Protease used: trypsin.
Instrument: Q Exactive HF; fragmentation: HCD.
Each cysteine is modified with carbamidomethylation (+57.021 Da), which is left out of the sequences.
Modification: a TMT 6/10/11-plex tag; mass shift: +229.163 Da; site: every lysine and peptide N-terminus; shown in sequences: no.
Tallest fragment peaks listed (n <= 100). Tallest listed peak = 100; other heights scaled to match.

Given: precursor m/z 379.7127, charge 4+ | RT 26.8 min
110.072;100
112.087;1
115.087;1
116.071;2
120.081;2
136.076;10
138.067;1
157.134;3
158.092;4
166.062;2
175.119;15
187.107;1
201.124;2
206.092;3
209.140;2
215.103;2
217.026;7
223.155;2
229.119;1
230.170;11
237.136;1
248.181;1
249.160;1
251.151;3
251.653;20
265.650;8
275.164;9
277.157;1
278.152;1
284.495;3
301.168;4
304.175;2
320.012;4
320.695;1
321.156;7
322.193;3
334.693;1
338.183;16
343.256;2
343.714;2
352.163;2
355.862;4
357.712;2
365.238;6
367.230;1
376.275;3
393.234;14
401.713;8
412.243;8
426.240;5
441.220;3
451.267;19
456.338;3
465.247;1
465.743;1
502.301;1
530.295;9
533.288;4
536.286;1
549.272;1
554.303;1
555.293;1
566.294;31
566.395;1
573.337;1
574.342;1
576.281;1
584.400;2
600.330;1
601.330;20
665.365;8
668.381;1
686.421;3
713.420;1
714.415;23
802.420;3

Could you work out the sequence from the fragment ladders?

The uncharged mass of the precursor at m/z 379.7127 (4+) is 1514.822 Da.

y ladder (C-terminus first), start = water + proton (19.018):
y1 175.119: +156.101 = R
y2 338.183: +163.064 = Y
y3 451.267: +113.084 = L/I
y4 566.294: +115.027 = D
y5 665.365: +99.071 = V
y6 802.420: +137.055 = H
What is left from the last y ion to MH+: 713.41 = a gap of unknown composition

b fragments, read from the N-terminus, starting with one proton (1.007):
b1 393.234: +392.227 = Y with the terminal +229.16
b2 530.295: +137.061 = H
b3 601.330: +71.035 = A
b4 714.415: +113.085 = L/I

The matched sequence, YHAIHVDIYR, has a theoretical mass of 1514.820 Da. The steps do not tell L from I, so the letters chosen there are not shown by the ladders.

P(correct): 0.99
Annotated peaks:
110.072: imm. H
112.087: imm. R-NH3
136.076: imm. Y
158.092: y1-NH3
175.119: y1
187.107: int(VD-CO)
201.124: int(DI-CO)
209.140: int(HV-CO)
215.103: int(VD)
223.155: int(IH-CO)
229.119: int(DI)
230.170: cleaved tag
237.136: int(HV)
249.160: int(IY-CO)
251.151: int(IH)
265.650: b2^2
277.157: int(IY)
284.495: b5^3
301.168: b3^2
321.156: y2-NH3
338.183: y2
352.163: int(HVD)
355.862: b7^3
357.712: b4^2
365.238: a1
393.234: b1
401.713: y6^2
426.240: b5^2
451.267: y3
465.247: int(IHVD)
502.301: a2
530.295: b2
533.288: b7^2
549.272: y4-NH3
566.294: y4
573.337: a3
601.330: b3
665.365: y5
686.421: a4
714.415: b4
802.420: y6